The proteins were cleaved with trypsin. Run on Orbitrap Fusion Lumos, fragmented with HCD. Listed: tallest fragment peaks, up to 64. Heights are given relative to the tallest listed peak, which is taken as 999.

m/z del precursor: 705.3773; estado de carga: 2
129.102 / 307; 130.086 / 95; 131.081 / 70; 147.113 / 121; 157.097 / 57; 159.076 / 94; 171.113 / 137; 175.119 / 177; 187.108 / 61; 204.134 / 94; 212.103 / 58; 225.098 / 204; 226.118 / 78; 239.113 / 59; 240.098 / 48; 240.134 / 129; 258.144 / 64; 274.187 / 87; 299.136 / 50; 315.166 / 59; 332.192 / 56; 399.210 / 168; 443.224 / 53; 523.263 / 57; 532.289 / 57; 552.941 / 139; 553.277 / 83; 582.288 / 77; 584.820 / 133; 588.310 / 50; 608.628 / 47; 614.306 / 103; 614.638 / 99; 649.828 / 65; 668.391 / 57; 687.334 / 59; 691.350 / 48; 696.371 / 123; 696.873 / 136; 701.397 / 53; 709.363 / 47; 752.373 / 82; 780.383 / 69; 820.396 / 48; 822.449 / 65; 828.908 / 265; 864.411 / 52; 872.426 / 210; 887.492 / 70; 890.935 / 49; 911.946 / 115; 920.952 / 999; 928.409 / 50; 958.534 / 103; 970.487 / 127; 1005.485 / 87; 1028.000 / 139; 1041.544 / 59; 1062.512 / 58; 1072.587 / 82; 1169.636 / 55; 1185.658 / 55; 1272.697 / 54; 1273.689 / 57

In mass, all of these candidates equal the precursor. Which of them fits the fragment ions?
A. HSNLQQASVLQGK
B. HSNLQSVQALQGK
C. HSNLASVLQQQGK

Answer C: HSNLASVLQQQGK. b and y ions matched to peaks: 7 for A, 7 for B and 13 for C.

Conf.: 0.99
Fragment assignments:
y1-H2O 129.102
y1-NH3 130.086
y1 147.113
y2-NH3 187.108
y2 204.134
b2 225.098
internal ASV-H2O 240.134
internal ASV 258.144
y3-NH3 315.166
y3 332.192
y4-NH3 443.224
b5 523.263
y11-NH3 2+ 584.820
y5 588.310
b7-H2O 691.350
precursor-H2O 2+ 696.371
precursor-H2O 2+ M+1 696.873
y6 701.397
b7 709.363
b8 822.449
y8 887.492
y9 958.534
y11 1185.658
y12 1272.697
y12 M+1 1273.689